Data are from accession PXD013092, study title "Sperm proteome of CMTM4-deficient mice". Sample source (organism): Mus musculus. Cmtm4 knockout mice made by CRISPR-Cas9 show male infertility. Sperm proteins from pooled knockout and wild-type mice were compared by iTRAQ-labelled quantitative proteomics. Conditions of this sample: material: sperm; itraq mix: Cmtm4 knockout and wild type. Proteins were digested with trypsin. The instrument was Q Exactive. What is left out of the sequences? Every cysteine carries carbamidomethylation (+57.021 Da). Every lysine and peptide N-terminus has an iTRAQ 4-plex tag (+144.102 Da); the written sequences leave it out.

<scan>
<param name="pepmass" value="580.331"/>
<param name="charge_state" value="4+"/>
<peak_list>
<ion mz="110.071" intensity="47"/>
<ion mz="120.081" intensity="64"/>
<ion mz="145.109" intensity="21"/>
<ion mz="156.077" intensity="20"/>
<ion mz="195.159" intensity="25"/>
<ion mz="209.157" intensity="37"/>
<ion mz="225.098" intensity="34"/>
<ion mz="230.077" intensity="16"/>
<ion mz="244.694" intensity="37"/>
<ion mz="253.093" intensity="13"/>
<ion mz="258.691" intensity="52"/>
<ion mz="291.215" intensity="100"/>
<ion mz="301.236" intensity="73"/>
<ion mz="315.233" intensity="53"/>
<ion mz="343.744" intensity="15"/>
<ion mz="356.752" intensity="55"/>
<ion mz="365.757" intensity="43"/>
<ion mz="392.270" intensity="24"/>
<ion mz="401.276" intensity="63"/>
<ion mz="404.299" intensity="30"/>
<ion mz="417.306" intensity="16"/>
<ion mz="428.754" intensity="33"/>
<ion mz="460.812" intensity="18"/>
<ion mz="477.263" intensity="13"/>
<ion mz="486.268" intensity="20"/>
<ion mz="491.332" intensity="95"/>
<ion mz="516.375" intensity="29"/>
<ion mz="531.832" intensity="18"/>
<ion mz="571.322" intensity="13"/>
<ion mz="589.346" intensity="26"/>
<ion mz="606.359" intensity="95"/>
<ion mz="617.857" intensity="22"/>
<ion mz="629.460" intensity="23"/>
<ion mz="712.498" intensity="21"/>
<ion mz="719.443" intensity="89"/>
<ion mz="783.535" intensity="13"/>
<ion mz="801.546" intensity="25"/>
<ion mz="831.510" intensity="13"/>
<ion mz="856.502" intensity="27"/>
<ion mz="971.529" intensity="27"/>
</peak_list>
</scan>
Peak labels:
291.215 y1
606.359 y4
491.332 y3
719.443 y5
120.081 imm F
401.276 b5²⁺
356.752 b4-H2O²⁺
315.233 b3²⁺
258.691 b2²⁺
110.071 imm H
365.757 b4²⁺
209.157 b1²⁺
225.098 internal N(deam)H-CO
428.754 y6²⁺
404.299 y2
516.375 b2
856.502 y6
971.529 y7
589.346 b8²⁺
801.546 b5
392.270 b5-H2O²⁺
629.460 b3
617.857 b9²⁺
712.498 b4-H2O
145.109 intact tag
486.268 y7²⁺
531.832 b7²⁺
230.077 internal ND
417.306 b1
253.093 internal N(deam)H
477.263 y7-H2O²⁺
571.322 y9²⁺
783.535 b5-H2O
Putative IDs:
* KVITAFNDGLN(deam)HLDSLK, 99%
Modified residues: deamidation on N11 | Formula: C96[13C]9H172N25[15N]3O30 | Calculated monoisotopic mass: 2317.3007 Da | Explained intensity: 86% | Backbone bonds with an ion: 15 of 16 | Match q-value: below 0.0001 | Order taken from the database: F6-N7